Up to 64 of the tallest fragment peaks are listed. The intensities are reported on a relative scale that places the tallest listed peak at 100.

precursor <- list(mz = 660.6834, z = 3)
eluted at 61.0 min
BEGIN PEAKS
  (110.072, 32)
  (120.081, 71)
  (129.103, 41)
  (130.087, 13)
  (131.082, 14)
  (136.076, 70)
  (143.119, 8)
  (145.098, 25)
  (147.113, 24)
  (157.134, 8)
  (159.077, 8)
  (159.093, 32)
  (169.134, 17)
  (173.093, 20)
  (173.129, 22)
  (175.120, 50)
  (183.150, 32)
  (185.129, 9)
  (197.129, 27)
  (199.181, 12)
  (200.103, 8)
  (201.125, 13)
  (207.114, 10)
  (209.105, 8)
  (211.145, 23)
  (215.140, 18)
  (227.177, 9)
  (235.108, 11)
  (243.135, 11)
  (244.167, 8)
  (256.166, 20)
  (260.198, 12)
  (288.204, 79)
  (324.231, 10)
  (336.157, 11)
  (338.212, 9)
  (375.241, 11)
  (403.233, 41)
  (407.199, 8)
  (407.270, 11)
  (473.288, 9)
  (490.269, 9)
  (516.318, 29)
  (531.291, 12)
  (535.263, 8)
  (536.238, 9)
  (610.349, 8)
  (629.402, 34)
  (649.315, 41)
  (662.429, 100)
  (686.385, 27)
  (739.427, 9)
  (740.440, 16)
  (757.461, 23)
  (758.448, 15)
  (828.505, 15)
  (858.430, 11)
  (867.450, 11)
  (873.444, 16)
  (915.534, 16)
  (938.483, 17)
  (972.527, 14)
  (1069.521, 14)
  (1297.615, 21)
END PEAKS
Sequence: ELIAIANPGEVDQVQLDR
Assignment confidence: probable
Elemental formula: C85H142N24O30 | Theoretical neutral mass: 1979.0324 Da | Precursor mass error: -2.0 ppm | Share of listed intensity explained: 13% | Neutral mass: 1979.028 Da | Residues the ladder does not order: E1-L2, I3-E10, D12-V14, L16-D17
Labelled peaks:
y1	175.120
y3	403.233
y4	531.291
y7	873.444
y8	972.527
b2	243.135
b3-H2O	338.212
a2	215.140

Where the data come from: Digested with trypsin. MS2 fragmentation method: HCD.